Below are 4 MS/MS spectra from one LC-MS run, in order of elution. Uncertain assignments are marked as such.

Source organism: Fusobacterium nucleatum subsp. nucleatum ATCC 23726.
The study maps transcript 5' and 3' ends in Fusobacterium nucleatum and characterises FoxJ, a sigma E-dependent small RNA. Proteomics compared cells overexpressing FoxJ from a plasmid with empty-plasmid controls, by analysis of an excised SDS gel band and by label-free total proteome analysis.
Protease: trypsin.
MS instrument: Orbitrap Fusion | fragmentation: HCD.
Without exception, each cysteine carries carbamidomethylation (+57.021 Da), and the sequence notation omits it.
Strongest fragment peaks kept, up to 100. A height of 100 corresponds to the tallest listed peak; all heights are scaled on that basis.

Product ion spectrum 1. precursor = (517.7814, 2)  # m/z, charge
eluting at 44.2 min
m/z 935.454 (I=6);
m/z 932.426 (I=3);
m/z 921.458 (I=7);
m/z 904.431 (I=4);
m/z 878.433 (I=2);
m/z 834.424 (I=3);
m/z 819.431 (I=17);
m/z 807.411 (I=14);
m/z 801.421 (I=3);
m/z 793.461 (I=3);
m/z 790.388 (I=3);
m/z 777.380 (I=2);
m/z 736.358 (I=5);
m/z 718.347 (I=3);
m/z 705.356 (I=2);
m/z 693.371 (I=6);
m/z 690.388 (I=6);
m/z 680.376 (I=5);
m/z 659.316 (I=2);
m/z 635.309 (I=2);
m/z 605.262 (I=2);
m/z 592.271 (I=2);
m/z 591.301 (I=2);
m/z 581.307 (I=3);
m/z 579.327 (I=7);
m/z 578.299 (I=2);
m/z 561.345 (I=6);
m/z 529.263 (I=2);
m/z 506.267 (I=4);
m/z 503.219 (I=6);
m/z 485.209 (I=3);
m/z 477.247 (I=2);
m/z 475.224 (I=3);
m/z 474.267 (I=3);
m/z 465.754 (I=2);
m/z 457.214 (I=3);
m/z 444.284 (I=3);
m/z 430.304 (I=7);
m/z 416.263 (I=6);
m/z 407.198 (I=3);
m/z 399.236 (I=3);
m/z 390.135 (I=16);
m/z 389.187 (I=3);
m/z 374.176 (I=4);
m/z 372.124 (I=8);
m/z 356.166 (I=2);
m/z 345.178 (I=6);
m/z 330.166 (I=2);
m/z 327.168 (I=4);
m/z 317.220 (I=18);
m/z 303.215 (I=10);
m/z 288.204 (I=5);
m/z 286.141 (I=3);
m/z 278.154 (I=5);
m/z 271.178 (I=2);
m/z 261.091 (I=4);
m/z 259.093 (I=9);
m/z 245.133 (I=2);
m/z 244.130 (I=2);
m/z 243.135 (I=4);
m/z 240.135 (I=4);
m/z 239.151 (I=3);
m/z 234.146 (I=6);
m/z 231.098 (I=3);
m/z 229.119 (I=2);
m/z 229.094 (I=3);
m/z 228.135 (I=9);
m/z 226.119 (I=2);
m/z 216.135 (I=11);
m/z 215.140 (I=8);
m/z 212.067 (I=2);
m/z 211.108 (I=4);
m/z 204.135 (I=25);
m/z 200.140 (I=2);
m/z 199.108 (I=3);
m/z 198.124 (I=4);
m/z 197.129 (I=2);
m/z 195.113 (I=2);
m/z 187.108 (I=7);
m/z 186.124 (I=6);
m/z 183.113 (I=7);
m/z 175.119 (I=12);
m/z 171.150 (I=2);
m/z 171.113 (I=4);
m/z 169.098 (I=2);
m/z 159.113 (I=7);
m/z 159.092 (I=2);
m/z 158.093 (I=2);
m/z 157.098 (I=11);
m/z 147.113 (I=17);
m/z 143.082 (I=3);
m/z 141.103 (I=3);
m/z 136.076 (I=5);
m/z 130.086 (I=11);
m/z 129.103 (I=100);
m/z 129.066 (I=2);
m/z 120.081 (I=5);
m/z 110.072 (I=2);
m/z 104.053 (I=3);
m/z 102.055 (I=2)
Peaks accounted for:
y1 +K: 147.113
y2 +G: 204.135
y3 +L: 317.220
y4 +L: 430.304
y5 +M: 561.345
y6 +E: 690.388
y7 +E: 819.431
y8^2+ +K: 474.267
b2 +SK: 216.135
b3 +E: 345.178
b5 +EM: 605.262
b6 +L: 718.347
y1-H2O: 129.103
y1-NH3: 130.086
y2-H2O: 186.124
y2-NH3: 187.108
y7-H2O: 801.421
y8-NH3^2+: 465.754
b2-H2O: 198.124
b2-NH3: 199.108
b3-H2O: 327.168
EML-H2O internal: 356.166
EEM-H2O internal: 372.124
EML internal: 374.176
EEM internal: 390.135
EEML internal: 503.219
immonium E: 102.055
immonium M: 104.053
Ranked matches: {"SKEEMLLGK": "99%"}
Mods: none
Monoisotopic mass: 1033.5478 Da
Matched intensity: 51%
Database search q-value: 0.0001
Organism: Fusobacterium nucleatum
Precursor neutral mass: 1033.548 Da
Probably mixed in: VGAATEVEMK/2 at m/z 517.76, with b2 157.098, b3 228.135, y2 278.154, y3 407.198, y4 506.267, b6 529.263, y5 635.309, y6 736.358, y8 878.433, y9 935.454

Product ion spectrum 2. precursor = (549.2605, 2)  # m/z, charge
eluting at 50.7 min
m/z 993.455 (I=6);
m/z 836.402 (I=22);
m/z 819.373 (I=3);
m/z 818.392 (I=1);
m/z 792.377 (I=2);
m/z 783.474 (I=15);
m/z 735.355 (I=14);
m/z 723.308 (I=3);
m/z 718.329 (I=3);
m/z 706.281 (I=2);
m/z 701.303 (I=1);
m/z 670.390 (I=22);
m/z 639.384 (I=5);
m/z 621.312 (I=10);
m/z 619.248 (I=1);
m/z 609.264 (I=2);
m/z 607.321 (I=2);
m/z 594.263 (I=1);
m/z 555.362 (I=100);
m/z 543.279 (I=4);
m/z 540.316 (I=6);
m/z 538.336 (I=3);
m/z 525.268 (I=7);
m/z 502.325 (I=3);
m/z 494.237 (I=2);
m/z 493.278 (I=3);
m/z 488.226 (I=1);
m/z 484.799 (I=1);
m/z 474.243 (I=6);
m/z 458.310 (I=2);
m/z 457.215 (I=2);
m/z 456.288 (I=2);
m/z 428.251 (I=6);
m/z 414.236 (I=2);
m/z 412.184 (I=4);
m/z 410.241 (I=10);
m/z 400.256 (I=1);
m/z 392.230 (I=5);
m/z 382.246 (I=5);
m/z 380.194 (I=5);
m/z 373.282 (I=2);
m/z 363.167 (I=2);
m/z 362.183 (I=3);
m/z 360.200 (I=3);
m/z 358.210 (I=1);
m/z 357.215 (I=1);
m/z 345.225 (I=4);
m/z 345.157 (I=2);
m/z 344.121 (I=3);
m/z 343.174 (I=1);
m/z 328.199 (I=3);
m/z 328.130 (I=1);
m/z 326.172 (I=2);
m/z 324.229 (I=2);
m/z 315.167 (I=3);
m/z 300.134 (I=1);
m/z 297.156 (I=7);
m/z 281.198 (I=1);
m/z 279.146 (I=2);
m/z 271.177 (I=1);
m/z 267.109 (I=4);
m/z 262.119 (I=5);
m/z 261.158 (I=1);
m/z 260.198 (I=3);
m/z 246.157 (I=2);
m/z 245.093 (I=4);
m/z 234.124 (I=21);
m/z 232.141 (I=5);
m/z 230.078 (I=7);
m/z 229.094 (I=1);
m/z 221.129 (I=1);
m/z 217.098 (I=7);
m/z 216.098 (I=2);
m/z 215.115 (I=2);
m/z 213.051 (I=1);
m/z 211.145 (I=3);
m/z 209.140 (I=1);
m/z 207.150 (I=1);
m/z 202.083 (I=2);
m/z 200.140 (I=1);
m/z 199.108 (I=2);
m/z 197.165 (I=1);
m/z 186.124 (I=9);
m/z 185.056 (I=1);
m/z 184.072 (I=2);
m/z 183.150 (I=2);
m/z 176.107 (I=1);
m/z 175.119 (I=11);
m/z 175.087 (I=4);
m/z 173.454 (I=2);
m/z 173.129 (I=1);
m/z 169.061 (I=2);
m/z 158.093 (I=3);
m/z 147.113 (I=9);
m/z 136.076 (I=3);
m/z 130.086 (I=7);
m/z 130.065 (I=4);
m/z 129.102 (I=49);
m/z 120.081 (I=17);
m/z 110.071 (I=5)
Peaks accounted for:
y1 +R: 175.119
y2 +A: 246.157
y3 +N: 360.200
y4 +N: 474.243
y5 +F: 621.312
y6 +N: 735.355
y7 +T: 836.402
b2 +NF: 262.119
b3 +T: 363.167
y1-NH3: 158.093
y3-NH3: 343.174
y4-NH3: 457.215
y6-NH3: 718.329
y7-H2O: 818.392
y7-NH3: 819.373
b2-NH3: 245.093
b3-H2O: 345.157
a2: 234.124
NNA internal: 300.134
immonium F: 120.081
Ranked matches: {"NFTNFNNAR": "99%"}
Mods: none
Monoisotopic mass: 1096.5050 Da
Matched intensity: 24%
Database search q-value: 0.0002
Organism: Fusobacterium nucleatum
Precursor neutral mass: 1096.506 Da
Probably mixed in: NDNIHELIK/2 at m/z 548.29, with y1 147.113, b2 230.078, y2 260.198, b3 344.121, y3 373.282, y4 502.325, b5 594.263, y5 639.384, b6 723.308

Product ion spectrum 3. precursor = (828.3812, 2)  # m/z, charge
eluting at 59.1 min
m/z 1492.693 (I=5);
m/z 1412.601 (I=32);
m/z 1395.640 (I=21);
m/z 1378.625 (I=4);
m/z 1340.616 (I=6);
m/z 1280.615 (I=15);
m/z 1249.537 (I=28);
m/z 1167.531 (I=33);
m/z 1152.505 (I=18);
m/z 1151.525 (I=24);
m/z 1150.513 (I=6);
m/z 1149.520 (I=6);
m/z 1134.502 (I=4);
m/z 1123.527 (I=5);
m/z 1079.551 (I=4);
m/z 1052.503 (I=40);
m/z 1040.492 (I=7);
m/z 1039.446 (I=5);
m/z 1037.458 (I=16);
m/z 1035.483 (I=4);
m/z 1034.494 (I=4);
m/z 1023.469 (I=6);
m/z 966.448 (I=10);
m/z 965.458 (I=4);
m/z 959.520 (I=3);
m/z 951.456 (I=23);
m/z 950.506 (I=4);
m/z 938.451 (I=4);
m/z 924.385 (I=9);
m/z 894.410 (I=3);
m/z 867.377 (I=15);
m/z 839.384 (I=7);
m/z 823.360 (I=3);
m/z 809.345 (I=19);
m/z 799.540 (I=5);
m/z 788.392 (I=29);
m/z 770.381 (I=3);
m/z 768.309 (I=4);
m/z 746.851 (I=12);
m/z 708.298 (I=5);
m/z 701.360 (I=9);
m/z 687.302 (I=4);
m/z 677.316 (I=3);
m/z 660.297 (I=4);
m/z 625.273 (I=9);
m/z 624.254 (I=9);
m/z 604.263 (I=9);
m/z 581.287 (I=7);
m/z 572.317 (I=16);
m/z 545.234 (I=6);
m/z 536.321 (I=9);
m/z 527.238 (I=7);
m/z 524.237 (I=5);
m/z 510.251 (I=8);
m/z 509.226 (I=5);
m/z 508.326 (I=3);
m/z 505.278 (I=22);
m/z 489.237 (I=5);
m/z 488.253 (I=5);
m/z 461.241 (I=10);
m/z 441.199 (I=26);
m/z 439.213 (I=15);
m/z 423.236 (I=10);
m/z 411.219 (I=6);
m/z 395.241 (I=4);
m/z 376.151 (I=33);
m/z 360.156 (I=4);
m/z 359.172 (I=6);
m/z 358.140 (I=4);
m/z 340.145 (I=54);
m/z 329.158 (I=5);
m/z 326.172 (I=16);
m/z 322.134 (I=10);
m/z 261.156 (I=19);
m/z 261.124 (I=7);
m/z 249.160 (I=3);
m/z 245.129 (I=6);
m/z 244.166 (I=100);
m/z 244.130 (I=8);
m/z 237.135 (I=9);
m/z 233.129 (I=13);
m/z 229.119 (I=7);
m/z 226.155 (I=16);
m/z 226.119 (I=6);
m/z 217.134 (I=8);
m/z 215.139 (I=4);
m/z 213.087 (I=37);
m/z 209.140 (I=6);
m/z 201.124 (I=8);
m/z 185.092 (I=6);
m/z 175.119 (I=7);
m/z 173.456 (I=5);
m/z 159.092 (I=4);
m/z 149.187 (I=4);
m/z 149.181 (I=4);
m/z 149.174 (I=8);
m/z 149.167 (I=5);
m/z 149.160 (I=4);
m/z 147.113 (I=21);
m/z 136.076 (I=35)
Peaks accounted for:
y1 +K: 147.113
y2 +P: 244.166
y5 +GRD: 572.317
y6 +E: 701.360
y7 +S: 788.392
y8 +Y: 951.456
y9 +T: 1052.503
y10 +D: 1167.531
y11 +L: 1280.615
y12 +D: 1395.640
y13 +P: 1492.693
y13^2+: 746.851
b2 +YP: 261.124
b3 +D: 376.151
b4 +L: 489.237
b5 +D: 604.263
b12: 1412.601
y2-H2O: 226.155
y7-H2O: 770.381
y9-H2O: 1034.494
y9-NH3: 1035.483
y10-H2O: 1149.520
y10-NH3: 1150.513
y12-NH3: 1378.625
b3-H2O: 358.140
b6-H2O: 687.302
a2: 233.129
a4: 461.241
PD-CO internal: 185.092
DL-CO internal: 201.124
PD internal: 213.087
DL internal: 229.119
PDL internal: 326.172
GRD internal: 329.158
PDLD internal: 441.199
immonium Y: 136.076
Ranked matches: {"YPDLDTYSEGRDPK": "99%"}
Mods: none
Monoisotopic mass: 1654.7475 Da
Matched intensity: 54%
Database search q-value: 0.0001
Organism: Fusobacterium nucleatum
Precursor neutral mass: 1654.748 Da

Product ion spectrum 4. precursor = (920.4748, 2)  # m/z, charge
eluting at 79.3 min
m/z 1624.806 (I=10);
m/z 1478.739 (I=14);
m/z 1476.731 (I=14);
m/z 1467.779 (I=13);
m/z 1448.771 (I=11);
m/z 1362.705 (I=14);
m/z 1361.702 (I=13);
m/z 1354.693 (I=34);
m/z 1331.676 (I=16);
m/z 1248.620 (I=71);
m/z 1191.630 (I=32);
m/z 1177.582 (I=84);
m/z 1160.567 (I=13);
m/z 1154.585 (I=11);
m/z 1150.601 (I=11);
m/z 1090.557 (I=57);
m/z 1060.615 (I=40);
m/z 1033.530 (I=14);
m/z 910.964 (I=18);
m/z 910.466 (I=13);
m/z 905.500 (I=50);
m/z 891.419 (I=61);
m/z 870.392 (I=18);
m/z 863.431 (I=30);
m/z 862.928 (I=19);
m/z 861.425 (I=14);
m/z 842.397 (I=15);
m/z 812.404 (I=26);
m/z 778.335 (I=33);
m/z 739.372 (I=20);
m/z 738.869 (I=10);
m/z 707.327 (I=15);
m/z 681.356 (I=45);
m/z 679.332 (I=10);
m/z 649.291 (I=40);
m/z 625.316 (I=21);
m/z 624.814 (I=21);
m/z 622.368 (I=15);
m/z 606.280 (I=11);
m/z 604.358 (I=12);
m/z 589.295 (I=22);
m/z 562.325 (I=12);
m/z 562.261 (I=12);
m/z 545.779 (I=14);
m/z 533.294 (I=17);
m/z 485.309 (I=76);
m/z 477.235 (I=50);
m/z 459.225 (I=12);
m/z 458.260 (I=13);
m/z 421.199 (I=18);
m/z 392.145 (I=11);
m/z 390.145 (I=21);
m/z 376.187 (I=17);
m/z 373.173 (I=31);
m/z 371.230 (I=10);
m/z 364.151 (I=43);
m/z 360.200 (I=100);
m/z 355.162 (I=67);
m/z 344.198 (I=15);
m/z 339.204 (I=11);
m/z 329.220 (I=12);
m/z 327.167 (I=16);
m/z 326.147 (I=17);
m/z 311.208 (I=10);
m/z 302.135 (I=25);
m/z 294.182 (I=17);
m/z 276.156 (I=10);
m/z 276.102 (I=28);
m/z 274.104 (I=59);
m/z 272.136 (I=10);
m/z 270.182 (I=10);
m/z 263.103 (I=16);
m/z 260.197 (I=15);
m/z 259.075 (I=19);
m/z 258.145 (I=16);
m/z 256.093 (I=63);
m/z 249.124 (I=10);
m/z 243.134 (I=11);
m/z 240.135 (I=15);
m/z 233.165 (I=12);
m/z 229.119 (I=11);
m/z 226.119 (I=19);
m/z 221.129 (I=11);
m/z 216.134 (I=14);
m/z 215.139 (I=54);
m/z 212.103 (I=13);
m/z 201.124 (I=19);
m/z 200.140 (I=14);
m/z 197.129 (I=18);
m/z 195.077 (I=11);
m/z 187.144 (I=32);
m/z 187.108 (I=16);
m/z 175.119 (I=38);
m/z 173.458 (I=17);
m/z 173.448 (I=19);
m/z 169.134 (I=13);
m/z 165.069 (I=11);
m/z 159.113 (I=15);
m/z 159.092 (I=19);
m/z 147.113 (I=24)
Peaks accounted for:
y1 +K: 147.113
y2 +L: 260.197
y4 +PQ: 485.309
y5 +H: 622.368
y7 +PW: 905.500
y10 +TGQ: 1191.630
y11 +Y: 1354.693
y12 +I: 1467.779
y3-NH3: 371.230
b3-NH3: 256.093
b4-NH3: 355.162
immonium W: 159.092
Ranked matches: {"NGTVIYTGQPWHPQLK with an M+1 precursor": "80%", "anything else": "20%"}
Precursor neutral mass: 1838.935 Da (M+1 peak)